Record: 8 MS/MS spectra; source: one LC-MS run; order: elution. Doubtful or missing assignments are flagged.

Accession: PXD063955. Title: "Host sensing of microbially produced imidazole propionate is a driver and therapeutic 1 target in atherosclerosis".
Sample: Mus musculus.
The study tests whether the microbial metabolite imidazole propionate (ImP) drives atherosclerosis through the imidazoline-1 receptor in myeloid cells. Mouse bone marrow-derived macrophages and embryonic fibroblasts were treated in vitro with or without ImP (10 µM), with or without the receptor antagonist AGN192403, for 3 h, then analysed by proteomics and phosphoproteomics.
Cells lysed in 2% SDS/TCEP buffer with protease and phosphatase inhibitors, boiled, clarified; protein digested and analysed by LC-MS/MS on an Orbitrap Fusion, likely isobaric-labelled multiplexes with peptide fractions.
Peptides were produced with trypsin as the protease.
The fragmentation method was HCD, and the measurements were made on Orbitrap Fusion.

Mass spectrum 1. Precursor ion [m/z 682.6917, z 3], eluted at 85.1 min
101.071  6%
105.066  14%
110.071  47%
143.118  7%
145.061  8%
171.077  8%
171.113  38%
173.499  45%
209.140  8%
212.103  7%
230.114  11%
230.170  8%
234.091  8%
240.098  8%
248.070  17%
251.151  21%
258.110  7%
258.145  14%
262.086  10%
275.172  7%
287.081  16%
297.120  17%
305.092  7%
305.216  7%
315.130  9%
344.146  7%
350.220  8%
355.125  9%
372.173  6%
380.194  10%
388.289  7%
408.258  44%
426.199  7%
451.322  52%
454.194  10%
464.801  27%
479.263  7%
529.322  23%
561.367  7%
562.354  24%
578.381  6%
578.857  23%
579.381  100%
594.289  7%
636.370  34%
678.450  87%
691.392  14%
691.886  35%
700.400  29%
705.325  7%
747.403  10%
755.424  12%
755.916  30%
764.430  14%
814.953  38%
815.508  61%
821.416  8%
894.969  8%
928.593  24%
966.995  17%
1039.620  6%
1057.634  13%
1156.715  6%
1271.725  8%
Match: IGSC(cam)TQQDVELHVQK(tmtpro)
Reliability: high, 99%
Lower-ranked matches: none in contention
Elemental formula: C80[13C]7H145N23[15N]2O29S | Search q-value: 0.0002
Assignments:
101.071  6% immonium Q
105.066  14% ?
110.071  47% immonium H
143.118  7% a2
145.061  8% int(GS)
171.077  8% ?
171.113  38% b2
173.499  45% ?
209.140  8% ?
212.103  7% int(TQ-H2O)
230.114  11% int(TQ)
230.170  8% ?
234.091  8% int(C(cam)T-CO)
240.098  8% ?
248.070  17% int(SC(cam))
251.151  21% int(LH)
258.110  7% ?
258.145  14% b3
262.086  10% int(C(cam)T)
275.172  7% ?
287.081  16% int(GSC(cam)-H2O)
297.120  17% ?
305.092  7% int(GSC(cam))
305.216  7% intact tag
315.130  9% ?
344.146  7% int(DVE)
350.220  8% int(LHV)
355.125  9% ?
372.173  6% ?
380.194  10% int(ELH)
388.289  7% ?
408.258  44% y4²⁺
426.199  7% ?
451.322  52% y1
454.194  10% ?
464.801  27% y5²⁺
479.263  7% int(VELH)
529.322  23% y6²⁺
561.367  7% y2-H2O
562.354  24% y2-NH3
578.381  6% ?
578.857  23% y7²⁺
579.381  100% y2
594.289  7% ?
636.370  34% y8²⁺
678.450  87% y3
691.392  14% y9-H2O²⁺
691.886  35% y9-NH3²⁺
700.400  29% y9²⁺
705.325  7% ?
747.403  10% ?
755.424  12% y10-H2O²⁺
755.916  30% y10-NH3²⁺
764.430  14% y10²⁺
814.953  38% y11²⁺
815.508  61% y4
821.416  8% ?
894.969  8% y12²⁺
928.593  24% y5
966.995  17% y14²⁺
1039.620  6% y6-H2O
1057.634  13% y6
1156.715  6% y7
1271.725  8% y8

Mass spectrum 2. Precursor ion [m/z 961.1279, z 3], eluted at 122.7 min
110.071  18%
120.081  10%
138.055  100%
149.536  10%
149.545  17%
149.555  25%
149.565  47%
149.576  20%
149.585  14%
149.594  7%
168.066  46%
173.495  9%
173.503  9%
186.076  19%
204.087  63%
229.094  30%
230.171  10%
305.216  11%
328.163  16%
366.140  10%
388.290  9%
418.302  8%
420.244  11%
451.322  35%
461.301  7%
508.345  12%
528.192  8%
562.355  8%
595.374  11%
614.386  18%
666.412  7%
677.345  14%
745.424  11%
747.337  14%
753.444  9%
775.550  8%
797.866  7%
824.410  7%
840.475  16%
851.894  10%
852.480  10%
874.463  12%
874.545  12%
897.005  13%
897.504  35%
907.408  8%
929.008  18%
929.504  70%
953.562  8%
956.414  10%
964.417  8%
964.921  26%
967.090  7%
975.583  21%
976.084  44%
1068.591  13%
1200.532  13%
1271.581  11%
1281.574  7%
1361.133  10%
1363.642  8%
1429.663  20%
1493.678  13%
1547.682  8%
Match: (tmtpro)-DQEFSSSDAFEHQDISSASGK(tmtpro) with an M+1 precursor
Reliability: low, 60%
Lower-ranked matches: (tmtpro)-DQEFSSSDAFEHQ(deam)DISSASGK(tmtpro), very low, 35%
Assignments, assuming the first:
110.071  18% immonium H
120.081  10% immonium F
138.055  100% ?
149.536  10% ?
149.545  17% ?
149.555  25% ?
149.565  47% ?
149.576  20% ?
149.585  14% ?
149.594  7% ?
168.066  46% ?
173.495  9% ?
173.503  9% ?
186.076  19% ?
204.087  63% ?
229.094  30% ?
230.171  10% ?
305.216  11% intact tag
328.163  16% ?
366.140  10% ?
388.290  9% ?
418.302  8% ?
420.244  11% b1
451.322  35% y1
461.301  7% ?
508.345  12% y2
528.192  8% ?
562.355  8% ?
595.374  11% y3
614.386  18% ?
666.412  7% y4
677.345  14% b3
745.424  11% ?
747.337  14% ?
753.444  9% y5
775.550  8% ?
797.866  7% ?
824.410  7% b4
840.475  16% y6
851.894  10% ?
852.480  10% ?
874.463  12% ?
874.545  12% ?
897.005  13% ?
897.504  35% ?
907.408  8% ?
929.008  18% ?
929.504  70% ?
953.562  8% y7
956.414  10% ?
964.417  8% b14²⁺
964.921  26% b14²⁺ M+1
967.090  7% ?
975.583  21% ?
976.084  44% ?
1068.591  13% y8
1200.532  13% b8
1271.581  11% b9
1281.574  7% ?
1361.133  10% ?
1363.642  8% ?
1429.663  20% ?
1493.678  13% ?
1547.682  8% b11

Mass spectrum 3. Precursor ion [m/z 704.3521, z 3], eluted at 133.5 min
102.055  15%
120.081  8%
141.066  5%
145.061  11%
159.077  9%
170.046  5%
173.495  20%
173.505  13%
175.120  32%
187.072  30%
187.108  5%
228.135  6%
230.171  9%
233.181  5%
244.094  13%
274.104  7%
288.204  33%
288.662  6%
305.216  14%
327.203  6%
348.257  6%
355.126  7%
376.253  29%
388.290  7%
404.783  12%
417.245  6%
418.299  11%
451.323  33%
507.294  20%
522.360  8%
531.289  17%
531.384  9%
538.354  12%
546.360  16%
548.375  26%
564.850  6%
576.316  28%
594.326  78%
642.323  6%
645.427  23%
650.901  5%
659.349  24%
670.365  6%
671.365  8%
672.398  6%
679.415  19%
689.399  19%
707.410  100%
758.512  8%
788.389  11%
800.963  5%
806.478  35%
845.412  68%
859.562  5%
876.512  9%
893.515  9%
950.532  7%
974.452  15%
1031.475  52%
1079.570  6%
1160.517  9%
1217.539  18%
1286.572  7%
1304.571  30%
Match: (tmtpro)-AMSLVSGEGEGEQNEIR with an M+1 precursor
Reliability: high, 99%
Lower-ranked matches: none in contention
Elemental formula: C80[13C]7H145N23[15N]2O33S | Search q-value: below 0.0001
Assignments:
102.055  15% immonium E
120.081  8% ?
141.066  5% ?
145.061  11% int(SG)
159.077  9% int(GE-CO)
170.046  5% ?
173.495  20% ?
173.505  13% ?
175.120  32% y1
187.072  30% int(GE)
187.108  5% int(VS)
228.135  6% ?
230.171  9% ?
233.181  5% ?
244.094  13% int(NE)
274.104  7% int(SGE)
288.204  33% y2
288.662  6% ?
305.216  14% intact tag
327.203  6% ?
348.257  6% a1
355.126  7% ?
376.253  29% b1
388.290  7% ?
404.783  12% ?
417.245  6% y3
418.299  11% ?
451.323  33% ?
507.294  20% b2
522.360  8% ?
531.289  17% y4
531.384  9% ?
538.354  12% ?
546.360  16% ?
548.375  26% ?
564.850  6% ?
576.316  28% b3-H2O
594.326  78% b3
642.323  6% y5-NH3
645.427  23% ?
650.901  5% ?
659.349  24% y5
670.365  6% ?
671.365  8% ?
672.398  6% ?
679.415  19% a4
689.399  19% b4-H2O
707.410  100% b4
758.512  8% ?
788.389  11% y6
800.963  5% ?
806.478  35% b5
845.412  68% y7
859.562  5% ?
876.512  9% ?
893.515  9% b6
950.532  7% b7
974.452  15% y8
1031.475  52% y9
1079.570  6% b8
1160.517  9% y10
1217.539  18% y11
1286.572  7% y12-H2O
1304.571  30% y12

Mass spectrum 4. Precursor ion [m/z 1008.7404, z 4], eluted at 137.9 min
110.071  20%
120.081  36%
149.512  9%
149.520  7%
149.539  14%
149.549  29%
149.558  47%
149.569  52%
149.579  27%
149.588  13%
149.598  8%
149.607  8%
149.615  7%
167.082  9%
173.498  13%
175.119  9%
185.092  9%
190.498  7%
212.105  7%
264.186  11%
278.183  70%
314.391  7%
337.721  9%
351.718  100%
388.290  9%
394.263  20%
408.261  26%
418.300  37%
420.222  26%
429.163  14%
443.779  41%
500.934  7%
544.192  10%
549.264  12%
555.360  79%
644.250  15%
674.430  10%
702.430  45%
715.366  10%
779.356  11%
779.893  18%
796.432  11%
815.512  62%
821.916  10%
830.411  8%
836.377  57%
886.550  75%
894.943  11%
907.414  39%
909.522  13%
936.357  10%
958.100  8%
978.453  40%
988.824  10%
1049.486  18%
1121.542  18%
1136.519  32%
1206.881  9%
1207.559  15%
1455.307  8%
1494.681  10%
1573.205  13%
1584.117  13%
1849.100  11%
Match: (tmtpro)-LHFLAPSEDDETEEK(tmtpro)GEGETASAAAGTEEGTSR with an M+2 precursor
Reliability: high, 99%
Lower-ranked matches: none in contention
Elemental formula: C156[13C]14H267N41[15N]4O67 | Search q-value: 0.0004
Assignments:
110.071  20% immonium H
120.081  36% immonium F
149.512  9% ?
149.520  7% ?
149.539  14% ?
149.549  29% ?
149.558  47% ?
149.569  52% ?
149.579  27% ?
149.588  13% ?
149.598  8% ?
149.607  8% ?
149.615  7% ?
167.082  9% int(PS-H2O)
173.498  13% ?
175.119  9% y1
185.092  9% int(PS)
190.498  7% ?
212.105  7% ?
264.186  11% ?
278.183  70% b2²⁺
314.391  7% ?
337.721  9% ?
351.718  100% b3²⁺
388.290  9% ?
394.263  20% ?
408.261  26% b4²⁺
418.300  37% b1
420.222  26% y4
429.163  14% int(PSED)
443.779  41% b5²⁺
500.934  7% ?
544.192  10% int(PSEDD)
549.264  12% y5
555.360  79% b2
644.250  15% ?
674.430  10% a3
702.430  45% b3
715.366  10% b10²⁺
779.356  11% y7
779.893  18% b11²⁺
796.432  11% ?
815.512  62% b4
821.916  10% ?
830.411  8% b12²⁺
836.377  57% y8
886.550  75% b5
894.943  11% b13²⁺
907.414  39% y9
909.522  13% ?
936.357  10% ?
958.100  8% ?
978.453  40% y10
988.824  10% ?
1049.486  18% y11
1121.542  18% y20²⁺
1136.519  32% y12
1206.881  9% ?
1207.559  15% y13
1455.307  8% ?
1494.681  10% y16
1573.205  13% ?
1584.117  13% ?
1849.100  11% ?

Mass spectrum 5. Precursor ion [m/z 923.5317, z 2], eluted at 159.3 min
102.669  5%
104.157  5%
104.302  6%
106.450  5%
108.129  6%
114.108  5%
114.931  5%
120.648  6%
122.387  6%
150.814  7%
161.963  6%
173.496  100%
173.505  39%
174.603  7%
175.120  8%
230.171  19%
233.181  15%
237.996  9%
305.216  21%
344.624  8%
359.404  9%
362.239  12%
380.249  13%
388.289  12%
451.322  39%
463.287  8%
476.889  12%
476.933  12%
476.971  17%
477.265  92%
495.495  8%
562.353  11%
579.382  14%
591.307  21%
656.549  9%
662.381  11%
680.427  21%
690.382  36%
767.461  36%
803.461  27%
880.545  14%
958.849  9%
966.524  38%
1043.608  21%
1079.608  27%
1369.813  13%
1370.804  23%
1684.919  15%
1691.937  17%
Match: (tmtpro)-GN(deam)NVLYISTQK(tmtpro)
Reliability: high, 99%
Lower-ranked matches: none in contention
Elemental formula: C70[13C]14H138N16[15N]4O25 | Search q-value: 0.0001
Assignments:
102.669  5% ?
104.157  5% ?
104.302  6% ?
106.450  5% ?
108.129  6% ?
114.108  5% ?
114.931  5% ?
120.648  6% ?
122.387  6% ?
150.814  7% ?
161.963  6% ?
173.496  100% ?
173.505  39% ?
174.603  7% ?
175.120  8% ?
230.171  19% ?
233.181  15% ?
237.996  9% ?
305.216  21% intact tag
344.624  8% ?
359.404  9% ?
362.239  12% b1
380.249  13% ?
388.289  12% ?
451.322  39% y1
463.287  8% ?
476.889  12% ?
476.933  12% ?
476.971  17% ?
477.265  92% b2
495.495  8% ?
562.353  11% y2-NH3
579.382  14% y2
591.307  21% b3
656.549  9% ?
662.381  11% a4
680.427  21% y3
690.382  36% b4
767.461  36% y4
803.461  27% b5
880.545  14% y5
958.849  9% ?
966.524  38% b6
1043.608  21% y6
1079.608  27% b7
1369.813  13% y9
1370.804  23% ?
1684.919  15% ?
1691.937  17% ?

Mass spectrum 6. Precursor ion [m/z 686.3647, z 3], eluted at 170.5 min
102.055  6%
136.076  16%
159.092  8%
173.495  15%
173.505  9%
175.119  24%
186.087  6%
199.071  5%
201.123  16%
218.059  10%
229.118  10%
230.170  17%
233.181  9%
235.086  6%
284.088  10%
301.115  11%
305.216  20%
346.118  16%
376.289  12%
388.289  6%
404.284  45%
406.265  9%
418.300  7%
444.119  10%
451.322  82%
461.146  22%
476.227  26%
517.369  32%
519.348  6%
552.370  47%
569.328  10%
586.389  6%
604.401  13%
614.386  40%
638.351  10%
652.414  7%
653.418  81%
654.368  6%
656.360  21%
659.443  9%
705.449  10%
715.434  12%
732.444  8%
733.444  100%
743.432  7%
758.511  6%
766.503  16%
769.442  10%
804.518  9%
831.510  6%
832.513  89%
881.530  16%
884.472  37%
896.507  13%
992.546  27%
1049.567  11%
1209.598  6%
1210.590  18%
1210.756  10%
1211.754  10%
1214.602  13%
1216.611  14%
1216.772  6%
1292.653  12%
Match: (tmtpro)-TYSLDLDGGSEYK(tmtpro) with an M+1 precursor
Reliability: high, 99%
Lower-ranked matches: none in contention
Elemental formula: C79[13C]14H144N16[15N]4O31 | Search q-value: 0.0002
Assignments:
102.055  6% immonium E
136.076  16% immonium Y
159.092  8% ?
173.495  15% ?
173.505  9% ?
175.119  24% ?
186.087  6% ?
199.071  5% ?
201.123  16% ?
218.059  10% ?
229.118  10% ?
230.170  17% ?
233.181  9% ?
235.086  6% ?
284.088  10% ?
301.115  11% ?
305.216  20% intact tag
346.118  16% ?
376.289  12% ?
388.289  6% ?
404.284  45% ?
406.265  9% b1
418.300  7% ?
444.119  10% ?
451.322  82% y1
461.146  22% ?
476.227  26% ?
517.369  32% ?
519.348  6% ?
552.370  47% ?
569.328  10% b2
586.389  6% ?
604.401  13% ?
614.386  40% y2
638.351  10% b3-H2O
652.414  7% ?
653.418  81% ?
654.368  6% ?
656.360  21% b3
659.443  9% ?
705.449  10% ?
715.434  12% ?
732.444  8% ?
733.444  100% ?
743.432  7% y3
758.511  6% ?
766.503  16% ?
769.442  10% b4
804.518  9% ?
831.510  6% ?
832.513  89% ?
881.530  16% ?
884.472  37% b5
896.507  13% ?
992.546  27% ?
1049.567  11% ?
1209.598  6% ?
1210.590  18% ?
1210.756  10% ?
1211.754  10% ?
1214.602  13% ?
1216.611  14% ?
1216.772  6% ?
1292.653  12% ?

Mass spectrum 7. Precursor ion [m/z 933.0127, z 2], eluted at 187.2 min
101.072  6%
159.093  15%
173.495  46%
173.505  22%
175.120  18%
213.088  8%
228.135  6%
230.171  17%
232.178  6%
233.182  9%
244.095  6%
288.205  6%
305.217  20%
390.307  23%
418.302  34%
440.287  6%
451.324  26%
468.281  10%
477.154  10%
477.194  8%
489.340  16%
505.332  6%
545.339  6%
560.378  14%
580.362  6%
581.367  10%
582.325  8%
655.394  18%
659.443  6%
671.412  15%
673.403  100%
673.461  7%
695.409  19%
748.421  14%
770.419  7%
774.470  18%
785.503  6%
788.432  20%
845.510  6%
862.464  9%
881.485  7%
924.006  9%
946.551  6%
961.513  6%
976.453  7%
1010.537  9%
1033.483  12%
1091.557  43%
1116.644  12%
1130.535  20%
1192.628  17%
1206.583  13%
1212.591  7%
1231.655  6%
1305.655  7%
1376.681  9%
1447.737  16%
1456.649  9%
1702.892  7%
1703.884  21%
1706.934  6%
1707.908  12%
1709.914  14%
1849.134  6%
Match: (tmtpro)-LAAVDATMN(deam)QVLASR
Reliability: high, 99%
Lower-ranked matches: none in contention
Elemental formula: C73[13C]7H138N20[15N]2O26S | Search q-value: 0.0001
Assignments:
101.072  6% immonium Q
159.093  15% ?
173.495  46% ?
173.505  22% ?
175.120  18% y1
213.088  8% ?
228.135  6% int(QV)
230.171  17% ?
232.178  6% ?
233.182  9% ?
244.095  6% int(N(deam)Q)
288.205  6% ?
305.217  20% intact tag
390.307  23% a1
418.302  34% b1
440.287  6% ?
451.324  26% ?
468.281  10% ?
477.154  10% ?
477.194  8% ?
489.340  16% b2
505.332  6% ?
545.339  6% y5
560.378  14% b3
580.362  6% ?
581.367  10% ?
582.325  8% ?
655.394  18% y6-H2O
659.443  6% b4
671.412  15% ?
673.403  100% y6
673.461  7% ?
695.409  19% ?
748.421  14% ?
770.419  7% y7-H2O
774.470  18% b5
785.503  6% ?
788.432  20% y7
845.510  6% b6
862.464  9% ?
881.485  7% ?
924.006  9% p-H2O²⁺
946.551  6% b7
961.513  6% ?
976.453  7% ?
1010.537  9% ?
1033.483  12% ?
1091.557  43% y10
1116.644  12% ?
1130.535  20% ?
1192.628  17% b9
1206.583  13% y11
1212.591  7% ?
1231.655  6% ?
1305.655  7% y12
1376.681  9% y13
1447.737  16% y14
1456.649  9% ?
1702.892  7% ?
1703.884  21% ?
1706.934  6% ?
1707.908  12% ?
1709.914  14% ?
1849.134  6% ?

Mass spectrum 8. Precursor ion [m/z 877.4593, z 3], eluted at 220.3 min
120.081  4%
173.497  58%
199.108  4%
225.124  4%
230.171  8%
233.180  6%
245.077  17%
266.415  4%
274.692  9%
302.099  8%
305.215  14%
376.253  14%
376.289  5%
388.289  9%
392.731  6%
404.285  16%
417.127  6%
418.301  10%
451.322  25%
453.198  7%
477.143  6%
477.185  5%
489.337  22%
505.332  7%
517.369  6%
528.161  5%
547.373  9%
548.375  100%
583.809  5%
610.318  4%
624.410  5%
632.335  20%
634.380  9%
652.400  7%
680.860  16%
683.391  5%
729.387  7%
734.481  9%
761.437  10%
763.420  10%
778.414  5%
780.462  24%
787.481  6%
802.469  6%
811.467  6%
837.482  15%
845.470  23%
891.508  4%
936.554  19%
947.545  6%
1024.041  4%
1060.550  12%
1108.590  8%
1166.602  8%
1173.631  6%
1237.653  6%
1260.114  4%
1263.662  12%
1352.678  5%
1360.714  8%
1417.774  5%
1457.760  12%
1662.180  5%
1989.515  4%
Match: (tmtpro)-VTFQGVGDEDGEDEISVPK(tmtpro) with an M+1 precursor
Reliability: high, 99%
Lower-ranked matches: none in contention
Elemental formula: C102[13C]14H183N23[15N]4O41 | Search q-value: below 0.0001
Assignments:
120.081  4% immonium F
173.497  58% ?
199.108  4% ?
225.124  4% ?
230.171  8% ?
233.180  6% ?
245.077  17% ?
266.415  4% ?
274.692  9% y2²⁺
302.099  8% int(GDE)
305.215  14% intact tag
376.253  14% ?
376.289  5% a1
388.289  9% ?
392.731  6% ?
404.285  16% b1
417.127  6% int(GDED)
418.301  10% ?
451.322  25% y1
453.198  7% ?
477.143  6% ?
477.185  5% ?
489.337  22% ?
505.332  7% b2
517.369  6% ?
528.161  5% ?
547.373  9% ?
548.375  100% y2
583.809  5% ?
610.318  4% ?
624.410  5% a3
632.335  20% ?
634.380  9% ?
652.400  7% b3
680.860  16% ?
683.391  5% ?
729.387  7% ?
734.481  9% y4
761.437  10% ?
763.420  10% ?
778.414  5% ?
780.462  24% b4
787.481  6% ?
802.469  6% ?
811.467  6% ?
837.482  15% b5
845.470  23% ?
891.508  4% ?
936.554  19% b6
947.545  6% ?
1024.041  4% ?
1060.550  12% ?
1108.590  8% b8
1166.602  8% ?
1173.631  6% ?
1237.653  6% b9
1260.114  4% ?
1263.662  12% ?
1352.678  5% b10
1360.714  8% ?
1417.774  5% ?
1457.760  12% ?
1662.180  5% ?
1989.515  4% ?